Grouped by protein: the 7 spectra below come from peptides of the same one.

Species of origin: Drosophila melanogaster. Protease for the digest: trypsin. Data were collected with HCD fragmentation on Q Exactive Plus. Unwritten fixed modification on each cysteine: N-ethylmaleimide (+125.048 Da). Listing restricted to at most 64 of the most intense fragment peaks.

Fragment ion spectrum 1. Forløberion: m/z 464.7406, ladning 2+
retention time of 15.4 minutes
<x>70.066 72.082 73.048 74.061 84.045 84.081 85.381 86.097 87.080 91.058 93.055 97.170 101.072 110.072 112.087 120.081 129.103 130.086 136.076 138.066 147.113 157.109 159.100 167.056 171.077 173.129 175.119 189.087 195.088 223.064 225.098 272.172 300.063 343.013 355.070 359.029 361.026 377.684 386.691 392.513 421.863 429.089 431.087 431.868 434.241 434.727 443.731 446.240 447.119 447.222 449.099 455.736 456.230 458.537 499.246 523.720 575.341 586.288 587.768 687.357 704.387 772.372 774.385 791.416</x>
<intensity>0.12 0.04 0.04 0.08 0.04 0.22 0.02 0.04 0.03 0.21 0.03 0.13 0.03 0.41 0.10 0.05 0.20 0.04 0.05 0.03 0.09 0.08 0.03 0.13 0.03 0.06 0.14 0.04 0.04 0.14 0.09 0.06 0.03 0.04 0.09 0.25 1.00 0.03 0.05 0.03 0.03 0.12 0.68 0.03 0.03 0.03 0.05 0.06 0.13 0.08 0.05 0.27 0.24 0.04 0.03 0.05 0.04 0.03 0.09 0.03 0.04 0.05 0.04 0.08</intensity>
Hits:
- HSEFRPR | 0.98
Peak labels:
mz,ion
70.066,Imm-P
84.045,Imm-E-18
110.072,Imm-H
112.087,Imm-R-17
120.081,Imm-F
157.109,y1-18
175.119,y1
225.098,b2
272.172,y2
377.684,b6(2+)
455.736,precursor-18(2+)
456.230,precursor-17(2+)
575.341,y4
687.357,y5-17
704.387,y5
774.385,y6-17
791.416,y6

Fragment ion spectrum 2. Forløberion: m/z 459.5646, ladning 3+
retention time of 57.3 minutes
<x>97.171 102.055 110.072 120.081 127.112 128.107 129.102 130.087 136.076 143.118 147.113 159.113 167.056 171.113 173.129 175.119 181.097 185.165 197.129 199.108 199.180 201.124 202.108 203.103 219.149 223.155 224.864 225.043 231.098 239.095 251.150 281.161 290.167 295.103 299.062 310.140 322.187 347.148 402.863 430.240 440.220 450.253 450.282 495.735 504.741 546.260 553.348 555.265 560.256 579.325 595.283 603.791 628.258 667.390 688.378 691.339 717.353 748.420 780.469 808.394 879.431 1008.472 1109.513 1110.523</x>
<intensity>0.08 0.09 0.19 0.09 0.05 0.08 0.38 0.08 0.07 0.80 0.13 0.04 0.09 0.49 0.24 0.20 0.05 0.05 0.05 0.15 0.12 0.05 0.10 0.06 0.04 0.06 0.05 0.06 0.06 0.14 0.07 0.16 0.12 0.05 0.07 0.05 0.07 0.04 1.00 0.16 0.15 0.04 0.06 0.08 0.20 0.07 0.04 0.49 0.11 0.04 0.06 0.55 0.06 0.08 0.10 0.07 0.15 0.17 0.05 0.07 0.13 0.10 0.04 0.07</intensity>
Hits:
- AVPTEANDEKFR | 0.99
Peak labels:
mz,ion
102.055,Imm-E
120.081,Imm-F
143.118,a2
171.113,b2
175.119,y1
181.097,PT-18 internal
197.129,VP internal
199.108,PT internal
203.103,TE-28 internal
231.098,TE internal
281.161,y4-18(2+)
290.167,y4(2+)
322.187,y2
402.863,y10(3+)
440.220,y7(2+)
450.282,y3
495.735,y8-18(2+)
504.741,y8(2+)
546.260,y9-18(2+)
555.265,y9(2+)
579.325,y4
595.283,y10-17(2+)
603.791,y10(2+)
628.258,PTEAND internal
808.394,y6
879.431,y7
1008.472,y8
1109.513,y9

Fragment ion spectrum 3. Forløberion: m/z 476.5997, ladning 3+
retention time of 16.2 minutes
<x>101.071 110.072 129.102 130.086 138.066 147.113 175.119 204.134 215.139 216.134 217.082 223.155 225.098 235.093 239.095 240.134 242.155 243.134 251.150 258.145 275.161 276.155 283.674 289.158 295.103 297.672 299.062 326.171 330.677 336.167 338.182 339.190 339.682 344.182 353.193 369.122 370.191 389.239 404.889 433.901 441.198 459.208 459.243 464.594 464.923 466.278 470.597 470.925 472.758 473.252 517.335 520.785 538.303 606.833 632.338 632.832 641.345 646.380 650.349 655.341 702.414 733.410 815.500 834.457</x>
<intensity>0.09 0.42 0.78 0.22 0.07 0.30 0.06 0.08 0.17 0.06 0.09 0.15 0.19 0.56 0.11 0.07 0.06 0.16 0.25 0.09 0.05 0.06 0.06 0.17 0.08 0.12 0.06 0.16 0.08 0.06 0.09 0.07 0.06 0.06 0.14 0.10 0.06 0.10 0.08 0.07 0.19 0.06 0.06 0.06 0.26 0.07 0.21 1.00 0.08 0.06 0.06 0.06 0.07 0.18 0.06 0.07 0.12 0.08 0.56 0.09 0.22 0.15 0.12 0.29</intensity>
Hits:
- KSHIQTSEKIEK | 0.99
Peak labels:
mz,ion
101.071,Imm-Q
110.072,Imm-H
129.102,y1-18
130.086,y1-17
147.113,y1
215.139,IE-28 internal
216.134,b2
217.082,SE internal
223.155,HI-28 internal
225.098,SH internal
243.134,IE internal
251.150,HI internal
258.145,y2-18
276.155,y2
289.158,b5-17(2+)
297.672,b5(2+)
336.167,b3-17
338.182,SHI internal
339.190,b6-18(2+)
339.682,b6-17(2+)
353.193,b3
389.239,y3
404.889,y10(3+)
433.901,y11(3+)
466.278,b4
470.597,precursor-18(3+)
470.925,precursor-17(3+)
472.758,y8-18(2+)
473.252,y8-17(2+)
517.335,y4
538.303,y9(2+)
606.833,y10(2+)
632.338,b11-18(2+)
632.832,b11-17(2+)
641.345,b11(2+)
646.380,y5
650.349,y11(2+)
733.410,y6
834.457,y7

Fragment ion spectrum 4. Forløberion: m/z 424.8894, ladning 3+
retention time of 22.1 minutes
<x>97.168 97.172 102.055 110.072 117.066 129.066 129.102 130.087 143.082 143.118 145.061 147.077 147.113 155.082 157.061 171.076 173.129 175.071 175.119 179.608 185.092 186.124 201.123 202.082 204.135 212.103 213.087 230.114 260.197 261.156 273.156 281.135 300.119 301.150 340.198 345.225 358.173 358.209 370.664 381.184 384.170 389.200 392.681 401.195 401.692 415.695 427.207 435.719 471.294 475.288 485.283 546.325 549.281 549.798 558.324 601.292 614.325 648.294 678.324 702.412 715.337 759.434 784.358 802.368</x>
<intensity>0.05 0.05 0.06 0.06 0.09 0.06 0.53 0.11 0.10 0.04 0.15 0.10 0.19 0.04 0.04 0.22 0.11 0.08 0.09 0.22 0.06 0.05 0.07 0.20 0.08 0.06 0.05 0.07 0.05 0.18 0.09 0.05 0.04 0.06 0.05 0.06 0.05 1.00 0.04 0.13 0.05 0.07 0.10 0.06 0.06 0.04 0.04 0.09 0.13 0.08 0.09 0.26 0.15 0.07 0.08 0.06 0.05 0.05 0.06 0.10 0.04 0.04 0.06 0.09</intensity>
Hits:
- SSKPSNNSLPGGK | 0.99
Peak labels:
mz,ion
129.102,y1-18
130.087,y1-17
143.082,b3-18(2+)
147.077,a2
147.113,y1
155.082,PG internal
157.061,b2-18
173.129,SL-28 internal
175.071,b2
179.608,y4(2+)
185.092,PS internal
186.124,y2-18
201.123,SL internal
204.135,y2
212.103,PGG internal
261.156,y3
301.150,b6(2+)
340.198,y4-18
358.173,b7(2+)
358.209,y4
392.681,b8-18(2+)
401.692,b8(2+)
471.294,y5
549.798,y11(2+)
558.324,y6
601.292,b6
715.337,b7
784.358,b8-18
802.368,b8
Looks chimeric with: SGGVATQVK, charge 2, m/z 423.74; its peaks: b2 145.061, b3 202.082, y4 475.288, y5 546.325, y7 702.412, y8 759.434

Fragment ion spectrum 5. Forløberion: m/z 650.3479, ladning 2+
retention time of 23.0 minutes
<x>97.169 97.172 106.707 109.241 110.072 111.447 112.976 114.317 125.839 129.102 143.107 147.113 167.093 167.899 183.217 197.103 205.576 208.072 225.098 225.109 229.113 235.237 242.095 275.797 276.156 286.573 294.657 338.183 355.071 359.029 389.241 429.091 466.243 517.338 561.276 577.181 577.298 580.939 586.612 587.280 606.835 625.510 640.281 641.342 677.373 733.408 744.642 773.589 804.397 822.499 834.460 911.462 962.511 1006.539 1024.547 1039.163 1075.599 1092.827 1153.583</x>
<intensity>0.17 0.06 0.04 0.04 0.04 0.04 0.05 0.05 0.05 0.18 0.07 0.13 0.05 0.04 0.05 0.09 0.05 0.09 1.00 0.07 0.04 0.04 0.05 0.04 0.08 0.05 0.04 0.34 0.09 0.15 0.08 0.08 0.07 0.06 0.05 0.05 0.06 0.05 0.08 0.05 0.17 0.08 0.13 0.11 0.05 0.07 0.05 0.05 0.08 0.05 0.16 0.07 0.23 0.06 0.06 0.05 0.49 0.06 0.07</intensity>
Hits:
- SHIQTSEKIEK | 0.99
Peak labels:
mz,ion
110.072,Imm-H
129.102,y1-18
147.113,y1
197.103,a2
225.098,b2
276.156,y2
338.183,b3
389.241,y3
466.243,b4
517.338,y4
577.298,b10(2+)
606.835,y10(2+)
641.342,precursor-18(2+)
733.408,y6
834.460,y7
911.462,b8
962.511,y8
1006.539,b9-18
1024.547,b9
1075.599,y9
1153.583,b10

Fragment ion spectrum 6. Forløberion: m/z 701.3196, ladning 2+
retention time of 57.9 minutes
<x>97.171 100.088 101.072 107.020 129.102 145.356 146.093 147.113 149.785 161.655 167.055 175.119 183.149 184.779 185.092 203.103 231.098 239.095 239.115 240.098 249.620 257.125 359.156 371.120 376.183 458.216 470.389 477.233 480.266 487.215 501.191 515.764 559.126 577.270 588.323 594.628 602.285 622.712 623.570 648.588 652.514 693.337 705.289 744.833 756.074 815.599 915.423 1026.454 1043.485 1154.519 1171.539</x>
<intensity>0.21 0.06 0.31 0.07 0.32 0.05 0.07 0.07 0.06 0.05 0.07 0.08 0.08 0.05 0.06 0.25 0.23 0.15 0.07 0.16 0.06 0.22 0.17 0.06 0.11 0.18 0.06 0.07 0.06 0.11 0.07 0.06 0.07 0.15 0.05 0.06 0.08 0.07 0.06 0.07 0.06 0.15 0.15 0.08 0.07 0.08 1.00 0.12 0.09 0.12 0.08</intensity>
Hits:
- TEQQPICQSDK | 0.99
Peak labels:
mz,ion
101.072,Imm-Q
129.102,y1-18
147.113,y1
203.103,a2
231.098,b2
257.125,QQ internal
359.156,b3
458.216,y7(2+)
477.233,y4
487.215,b4
577.270,y9-18(2+)
705.289,y5
915.423,y7
1026.454,y8-17
1043.485,y8
1154.519,y9-17
1171.539,y9

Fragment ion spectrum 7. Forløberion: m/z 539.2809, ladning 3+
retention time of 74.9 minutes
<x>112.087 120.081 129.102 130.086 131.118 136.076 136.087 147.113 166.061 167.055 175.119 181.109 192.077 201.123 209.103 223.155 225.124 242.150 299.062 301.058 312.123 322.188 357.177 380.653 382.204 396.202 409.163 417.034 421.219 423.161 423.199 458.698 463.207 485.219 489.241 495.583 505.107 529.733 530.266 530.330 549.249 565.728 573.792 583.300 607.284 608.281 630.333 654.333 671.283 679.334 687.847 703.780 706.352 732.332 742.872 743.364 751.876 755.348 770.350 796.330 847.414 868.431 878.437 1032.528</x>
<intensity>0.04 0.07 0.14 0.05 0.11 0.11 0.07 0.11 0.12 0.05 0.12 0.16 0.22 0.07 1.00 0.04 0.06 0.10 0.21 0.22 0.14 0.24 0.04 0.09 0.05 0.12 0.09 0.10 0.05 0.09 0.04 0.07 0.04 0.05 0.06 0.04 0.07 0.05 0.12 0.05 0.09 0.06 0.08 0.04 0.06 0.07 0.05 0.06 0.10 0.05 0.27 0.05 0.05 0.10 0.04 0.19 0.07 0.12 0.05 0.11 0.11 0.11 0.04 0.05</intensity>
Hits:
- LQDLNGKSDDGVNIK | 0.99
Peak labels:
mz,ion
129.102,y1-18
130.086,y1-17
147.113,y1
225.124,b2-17
242.150,b2
357.177,b3
530.330,y5
573.792,y11(2+)
630.333,y12(2+)
679.334,y13-17(2+)
687.847,y13(2+)
742.872,y14-18(2+)
743.364,y7-17
751.876,y14(2+)
847.414,y8
1032.528,y10

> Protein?
Zinc finger matrin-type protein CG9776 (CG9776, Q9V468).

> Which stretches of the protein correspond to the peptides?
TEQQPICQSDK (671-681), AVPTEANDEKFR (789-800), HSEFRPR (886-892), SSKPSNNSLPGGK (915-927), KSHIQTSEKIEK (1159-1170), SHIQTSEKIEK (1160-1170), LQDLNGKSDDGVNIK (1171-1185).

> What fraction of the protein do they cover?
70 of 1260 residues, which is 6%.